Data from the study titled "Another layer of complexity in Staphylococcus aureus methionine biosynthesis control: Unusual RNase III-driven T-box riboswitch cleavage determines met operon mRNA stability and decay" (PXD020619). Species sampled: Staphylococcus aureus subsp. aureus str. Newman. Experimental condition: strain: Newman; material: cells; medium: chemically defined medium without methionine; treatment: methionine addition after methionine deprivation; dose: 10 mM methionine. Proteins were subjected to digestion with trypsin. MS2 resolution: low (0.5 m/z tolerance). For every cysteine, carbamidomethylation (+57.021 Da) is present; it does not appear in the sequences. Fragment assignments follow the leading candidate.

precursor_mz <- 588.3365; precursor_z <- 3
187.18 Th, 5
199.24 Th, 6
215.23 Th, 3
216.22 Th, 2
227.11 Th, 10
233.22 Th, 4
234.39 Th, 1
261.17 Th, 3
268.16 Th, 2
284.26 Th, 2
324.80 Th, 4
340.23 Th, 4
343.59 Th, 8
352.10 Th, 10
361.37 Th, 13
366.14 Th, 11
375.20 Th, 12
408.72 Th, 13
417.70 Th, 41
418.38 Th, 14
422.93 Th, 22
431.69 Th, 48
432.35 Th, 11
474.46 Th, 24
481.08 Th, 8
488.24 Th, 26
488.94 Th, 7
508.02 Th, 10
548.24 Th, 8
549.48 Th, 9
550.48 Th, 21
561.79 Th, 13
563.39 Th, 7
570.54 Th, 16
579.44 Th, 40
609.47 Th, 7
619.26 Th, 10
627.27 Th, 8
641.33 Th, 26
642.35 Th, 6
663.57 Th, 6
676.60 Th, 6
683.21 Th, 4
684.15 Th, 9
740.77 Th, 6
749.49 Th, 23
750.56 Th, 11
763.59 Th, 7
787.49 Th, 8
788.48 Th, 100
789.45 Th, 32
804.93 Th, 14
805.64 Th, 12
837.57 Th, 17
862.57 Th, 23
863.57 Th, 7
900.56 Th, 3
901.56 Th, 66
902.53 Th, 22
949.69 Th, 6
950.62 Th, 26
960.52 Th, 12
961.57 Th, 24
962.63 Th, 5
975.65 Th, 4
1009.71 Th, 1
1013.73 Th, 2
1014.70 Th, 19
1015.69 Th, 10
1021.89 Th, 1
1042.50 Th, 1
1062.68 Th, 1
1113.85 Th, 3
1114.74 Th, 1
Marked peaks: y6 (788.48) | y7 (901.56) | b7^2+ (431.69) | y6 13C (789.45) | y5 (641.33) | b8^2+ or b12-18^3+ (488.24) | b7 (862.57) | b6 (749.49) | b7-18^2+ (422.93) | y7 13C (902.53) | y8 (1014.70) | b13^2+ (804.93) | b9^2+ (561.79) | b6^2+ or b9^3+ (375.20) | b6 13C (750.56) | y8 13C (1015.69) | b10^2+ (619.26) | y8^2+ (508.02) | b11^2+ (684.15) | b7 13C (863.57) | b4 (563.39) | b12^2+ (740.77) | y5 13C (642.35) | y3^2+ (199.24) | b8 (975.65) | y2 (284.26)
Call: R[Label:13C(6)15N(4)]K[Label:13C(6)15N(2)]PYSVILFDEIEK[Label:13C(6)15N(2)]
Certainty: near certain
Molecular formula: C63[13C]18H129N11[15N]8O23
Error: +0.1 ppm
Share of listed intensity explained: 54%
Bonds covered: 9 of 13
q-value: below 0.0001
From protein: ATP-dependent Clp protease ATP-binding subunit ClpC (clpC, Q99W78)
Location: 608-621
Taxon: Staphylococcus aureus
Neutral mass: 1761.988 Da